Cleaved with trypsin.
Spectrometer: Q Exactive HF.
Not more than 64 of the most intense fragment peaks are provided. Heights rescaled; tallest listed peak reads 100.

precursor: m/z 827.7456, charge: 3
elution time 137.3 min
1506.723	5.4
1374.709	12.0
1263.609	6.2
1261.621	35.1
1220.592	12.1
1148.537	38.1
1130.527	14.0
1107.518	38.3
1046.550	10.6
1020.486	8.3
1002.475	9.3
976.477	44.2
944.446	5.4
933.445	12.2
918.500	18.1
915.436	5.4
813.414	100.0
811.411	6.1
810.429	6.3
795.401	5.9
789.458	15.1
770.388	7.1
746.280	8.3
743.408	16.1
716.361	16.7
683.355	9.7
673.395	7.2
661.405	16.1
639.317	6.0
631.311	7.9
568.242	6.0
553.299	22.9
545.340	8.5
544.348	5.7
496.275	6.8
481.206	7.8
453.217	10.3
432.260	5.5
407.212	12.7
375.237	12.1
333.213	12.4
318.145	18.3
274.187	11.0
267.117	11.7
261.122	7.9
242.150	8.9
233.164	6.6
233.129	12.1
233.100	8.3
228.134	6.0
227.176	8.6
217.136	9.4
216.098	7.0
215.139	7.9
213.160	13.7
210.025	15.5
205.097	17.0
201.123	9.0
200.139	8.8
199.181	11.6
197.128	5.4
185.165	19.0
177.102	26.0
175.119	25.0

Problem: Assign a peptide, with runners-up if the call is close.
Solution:
- GFIDLHSYSQLLMYPYGYSVK (near certain, 99%)

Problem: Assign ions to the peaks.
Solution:
- a2, 177.102
- internal-LL-CO, 199.181
- b2, 205.097
- internal-SQ, 216.098
- internal-LL, 227.176
- internal-YP-CO, 233.129
- internal-QL, 242.150
- internal-YP, 261.122
- internal-PYG, 318.145
- y3, 333.213
- y7 2+, 407.212
- internal-YPYG, 481.206
- y4, 496.275
- y5, 553.299
- internal-PYGYS, 568.242
- b11 2+, 631.311
- b6, 683.355
- y6, 716.361
- b7, 770.388
- y7-H2O, 795.401
- y7, 813.414
- b8-H2O, 915.436
- b8, 933.445
- y8, 976.477
- b9-H2O, 1002.475
- b9, 1020.486
- y9, 1107.518
- b10-H2O, 1130.527
- b10, 1148.537
- y10, 1220.592
- b11, 1261.621
- b12, 1374.709

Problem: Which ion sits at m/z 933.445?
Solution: The ion at m/z 933.445 is b8, corresponding to the first 8 residues (GFIDLHSY), charge 1+.